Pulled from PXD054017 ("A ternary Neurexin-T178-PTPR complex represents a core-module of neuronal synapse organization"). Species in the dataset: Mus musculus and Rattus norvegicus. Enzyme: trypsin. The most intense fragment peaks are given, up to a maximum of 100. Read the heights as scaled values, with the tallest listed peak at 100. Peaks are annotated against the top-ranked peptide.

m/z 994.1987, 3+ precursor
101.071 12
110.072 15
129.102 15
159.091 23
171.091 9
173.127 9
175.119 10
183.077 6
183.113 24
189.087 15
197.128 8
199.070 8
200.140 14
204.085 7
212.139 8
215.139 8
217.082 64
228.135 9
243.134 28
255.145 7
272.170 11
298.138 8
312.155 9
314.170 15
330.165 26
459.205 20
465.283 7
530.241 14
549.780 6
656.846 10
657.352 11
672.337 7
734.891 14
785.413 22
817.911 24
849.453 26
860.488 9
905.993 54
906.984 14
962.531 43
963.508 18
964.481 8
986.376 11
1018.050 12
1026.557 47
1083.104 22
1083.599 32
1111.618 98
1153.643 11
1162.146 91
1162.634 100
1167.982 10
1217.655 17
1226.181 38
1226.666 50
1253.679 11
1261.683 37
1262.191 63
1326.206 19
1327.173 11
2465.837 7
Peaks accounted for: Imm-Q (101.071), y1 (175.119), a2 (189.087), b2-H2O (199.070), int EL-CO (215.139), b2 (217.082), int EL (243.134), y2-NH3 (255.145), y2 (272.170), b3-H2O (312.155), int LEA (314.170), b3 (330.165), b4 (459.205), b5 (530.241), y12^2 (656.846), y12^2 iso1 (657.352), y14^2 (734.891), y15^2 (785.413), y16^2 (849.453), y17^2 (905.993), y18^2 (962.531), y19-NH3^2 (1018.050), y19^2 (1026.557), y20^2 (1083.104), y20^2 iso1 (1083.599), y21^2 (1111.618), y22-NH3^2 (1153.643), y22^2 (1162.146), y23-NH3^2 (1217.655), y23^2 (1226.181), y24^2 (1261.683), y24^2 iso1 (1262.191), y25^2 (1326.206)
ID: SELEAQTGLQILQTGVGQREESAAVLPR - 0.99
Modified residues: none | Elemental formula: C126H214N38O45 | Calculated monoisotopic mass: 2979.5625 Da | Share of listed intensity explained: 67% | Bond coverage: 16 of 27 | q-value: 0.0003 | Protein's organism: Rattus norvegicus | Order taken from the database: S1-E2, G15-V16, G17-L26